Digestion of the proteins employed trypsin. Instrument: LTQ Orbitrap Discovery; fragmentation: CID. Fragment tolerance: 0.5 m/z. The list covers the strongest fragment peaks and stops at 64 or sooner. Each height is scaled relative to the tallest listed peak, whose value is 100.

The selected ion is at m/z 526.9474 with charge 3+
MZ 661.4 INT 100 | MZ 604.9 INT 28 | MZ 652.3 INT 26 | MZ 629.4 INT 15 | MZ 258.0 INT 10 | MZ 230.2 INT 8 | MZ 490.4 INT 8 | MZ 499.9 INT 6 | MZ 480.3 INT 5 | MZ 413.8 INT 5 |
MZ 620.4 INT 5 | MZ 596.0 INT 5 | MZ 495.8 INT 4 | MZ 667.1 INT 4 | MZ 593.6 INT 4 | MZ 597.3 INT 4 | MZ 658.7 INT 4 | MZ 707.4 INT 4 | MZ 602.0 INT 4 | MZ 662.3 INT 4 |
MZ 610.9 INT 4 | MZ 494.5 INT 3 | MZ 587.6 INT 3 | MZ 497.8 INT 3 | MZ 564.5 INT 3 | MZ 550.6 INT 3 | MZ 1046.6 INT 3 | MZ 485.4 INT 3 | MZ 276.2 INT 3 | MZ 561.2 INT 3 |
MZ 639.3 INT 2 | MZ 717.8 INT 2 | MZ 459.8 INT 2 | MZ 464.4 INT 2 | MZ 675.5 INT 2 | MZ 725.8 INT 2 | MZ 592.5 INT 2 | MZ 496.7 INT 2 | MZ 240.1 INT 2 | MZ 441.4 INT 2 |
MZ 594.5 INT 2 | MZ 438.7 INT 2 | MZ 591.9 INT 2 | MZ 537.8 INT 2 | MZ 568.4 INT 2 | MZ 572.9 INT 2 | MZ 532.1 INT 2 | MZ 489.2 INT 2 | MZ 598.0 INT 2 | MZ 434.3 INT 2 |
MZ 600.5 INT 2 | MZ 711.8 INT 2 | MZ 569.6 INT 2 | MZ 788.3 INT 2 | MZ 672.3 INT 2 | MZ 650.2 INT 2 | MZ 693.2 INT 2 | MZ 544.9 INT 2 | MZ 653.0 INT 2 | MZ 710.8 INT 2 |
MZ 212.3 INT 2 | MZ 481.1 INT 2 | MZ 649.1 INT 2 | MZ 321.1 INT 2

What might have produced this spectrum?
(+57.02)-SLLSVRM(+15.99)GKEEEK, 0.85; or something unlisted, 0.15

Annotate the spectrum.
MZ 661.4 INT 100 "y11++" | MZ 604.9 INT 28 "y10++" | MZ 652.3 INT 26 "b11++ or y11-H2O++" | MZ 629.4 INT 15 "n/a" | MZ 258.0 INT 10 "b2+" | MZ 230.2 INT 8 "a2+" | MZ 490.4 INT 8 "n/a" | MZ 499.9 INT 6 "n/a" | MZ 480.3 INT 5 "n/a" | MZ 413.8 INT 5 "n/a" |
MZ 620.4 INT 5 "n/a" | MZ 596.0 INT 5 "n/a" | MZ 495.8 INT 4 "n/a" | MZ 667.1 INT 4 "n/a" | MZ 593.6 INT 4 "n/a" | MZ 597.3 INT 4 "n/a" | MZ 658.7 INT 4 "n/a" | MZ 707.4 INT 4 "n/a" | MZ 602.0 INT 4 "n/a" | MZ 662.3 INT 4 "n/a" |
MZ 610.9 INT 4 "n/a" | MZ 494.5 INT 3 "n/a" | MZ 587.6 INT 3 "n/a" | MZ 497.8 INT 3 "n/a" | MZ 564.5 INT 3 "n/a" | MZ 550.6 INT 3 "n/a" | MZ 1046.6 INT 3 "n/a" | MZ 485.4 INT 3 "n/a" | MZ 276.2 INT 3 "y2+" | MZ 561.2 INT 3 "y9++" |
MZ 639.3 INT 2 "n/a" | MZ 717.8 INT 2 "n/a" | MZ 459.8 INT 2 "n/a" | MZ 464.4 INT 2 "n/a" | MZ 675.5 INT 2 "n/a" | MZ 725.8 INT 2 "n/a" | MZ 592.5 INT 2 "n/a" | MZ 496.7 INT 2 "n/a" | MZ 240.1 INT 2 "b2-H2O+" | MZ 441.4 INT 2 "n/a" |
MZ 594.5 INT 2 "n/a" | MZ 438.7 INT 2 "n/a" | MZ 591.9 INT 2 "n/a" | MZ 537.8 INT 2 "n/a" | MZ 568.4 INT 2 "n/a" | MZ 572.9 INT 2 "n/a" | MZ 532.1 INT 2 "n/a" | MZ 489.2 INT 2 "n/a" | MZ 598.0 INT 2 "n/a" | MZ 434.3 INT 2 "n/a" |
MZ 600.5 INT 2 "n/a" | MZ 711.8 INT 2 "n/a" | MZ 569.6 INT 2 "n/a" | MZ 788.3 INT 2 "n/a" | MZ 672.3 INT 2 "n/a" | MZ 650.2 INT 2 "n/a" | MZ 693.2 INT 2 "n/a" | MZ 544.9 INT 2 "n/a" | MZ 653.0 INT 2 "n/a" | MZ 710.8 INT 2 "n/a" |
MZ 212.3 INT 2 "n/a" | MZ 481.1 INT 2 "n/a" | MZ 649.1 INT 2 "n/a" | MZ 321.1 INT 2 "n/a"

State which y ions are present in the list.
y2, y9, y10 and y11.